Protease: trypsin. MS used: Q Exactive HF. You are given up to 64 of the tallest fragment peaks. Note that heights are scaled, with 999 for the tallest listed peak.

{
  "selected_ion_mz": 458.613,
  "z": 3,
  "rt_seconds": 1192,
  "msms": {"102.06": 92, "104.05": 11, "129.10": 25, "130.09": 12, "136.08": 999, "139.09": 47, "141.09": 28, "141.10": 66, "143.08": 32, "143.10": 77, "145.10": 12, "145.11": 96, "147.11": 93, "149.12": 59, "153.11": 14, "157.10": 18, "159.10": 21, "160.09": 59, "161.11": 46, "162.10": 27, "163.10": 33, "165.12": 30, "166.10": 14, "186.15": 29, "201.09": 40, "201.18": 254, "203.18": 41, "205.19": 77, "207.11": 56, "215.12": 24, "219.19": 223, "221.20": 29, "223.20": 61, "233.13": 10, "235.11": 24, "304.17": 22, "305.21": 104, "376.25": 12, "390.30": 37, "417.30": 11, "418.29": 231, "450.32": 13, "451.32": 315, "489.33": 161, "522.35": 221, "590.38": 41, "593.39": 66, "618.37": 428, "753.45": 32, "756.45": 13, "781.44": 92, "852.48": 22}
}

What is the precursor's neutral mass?
The value is 1372.817 Da, the product of (m/z − 1.00728) and 3.

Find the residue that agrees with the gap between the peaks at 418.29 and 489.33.
Measured gap 71.04 versus residue mass 71.04: a match to alanine (A).

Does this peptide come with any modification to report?
Yes. To report: an iTRAQ 8-plex tag on the N-terminus and an iTRAQ 8-plex tag on K7.

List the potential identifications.
1. (+304.21)-LAEYAAK(+304.21) | confident

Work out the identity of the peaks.
immonium E 102.06; immonium Y 136.08; int. AA 143.08; int. AE 201.09; int. YA-CO 207.11; int. YA 235.11; cleaved tag 305.21; a1 390.30; b1 418.29; y1 451.32; b2 489.33; y2 522.35; a3 590.38; y3 593.39; b3 618.37; y4 756.45; b4 781.44; b5 852.48

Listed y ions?
y1, y2, y3 and y4.